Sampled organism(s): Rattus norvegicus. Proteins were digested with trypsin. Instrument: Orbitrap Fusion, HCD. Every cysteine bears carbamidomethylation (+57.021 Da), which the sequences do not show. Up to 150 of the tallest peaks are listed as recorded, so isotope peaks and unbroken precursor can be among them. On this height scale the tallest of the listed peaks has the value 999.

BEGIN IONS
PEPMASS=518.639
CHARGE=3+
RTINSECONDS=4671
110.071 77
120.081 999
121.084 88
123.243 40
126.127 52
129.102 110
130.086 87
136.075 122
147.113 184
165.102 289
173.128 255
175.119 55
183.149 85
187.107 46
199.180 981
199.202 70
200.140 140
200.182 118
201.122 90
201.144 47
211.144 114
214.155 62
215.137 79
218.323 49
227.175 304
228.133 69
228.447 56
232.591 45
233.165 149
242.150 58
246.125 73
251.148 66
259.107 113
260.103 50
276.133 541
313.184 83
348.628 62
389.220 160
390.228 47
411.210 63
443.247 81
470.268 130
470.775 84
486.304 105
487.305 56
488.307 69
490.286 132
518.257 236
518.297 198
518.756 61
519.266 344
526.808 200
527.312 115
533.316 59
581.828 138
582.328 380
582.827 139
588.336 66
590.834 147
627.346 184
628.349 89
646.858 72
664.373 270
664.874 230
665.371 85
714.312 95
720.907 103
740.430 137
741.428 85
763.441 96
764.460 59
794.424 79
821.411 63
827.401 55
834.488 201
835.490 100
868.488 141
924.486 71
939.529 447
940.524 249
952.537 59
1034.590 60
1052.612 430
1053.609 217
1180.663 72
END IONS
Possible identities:
* LLFQLAQLHTLEK | 0.99
Intensity explained: 63%
Matched peaks:
147.113 y1
490.286 y4
627.346 y5
740.430 y6
868.488 y7
939.529 y8
470.268 y8++
1052.612 y9
526.808 y9++
1180.663 y10
590.834 y10++
664.373 y11++
443.247 y11+++
720.907 y12++
227.175 b2
129.102 y1-H2O
130.086 y1-NH3
1034.590 y9-H2O
581.828 y10-H2O++
582.328 y10-NH3++
199.180 a2
214.155 int. QL-CO
215.137 int. TL
242.150 int. QL
251.148 int. LH
276.133 int. FQ
313.184 int. QLA
389.220 int. LFQ
110.071 immonium H
120.081 immonium F
121.084 immonium F 13C
200.182 a2 13C
527.312 y9++ 13C
582.827 y10-NH3++ 13C
628.349 y5 13C
664.874 y11++ 13C
665.371 y11++ 13C2
741.428 y6 13C
1053.609 y9 13C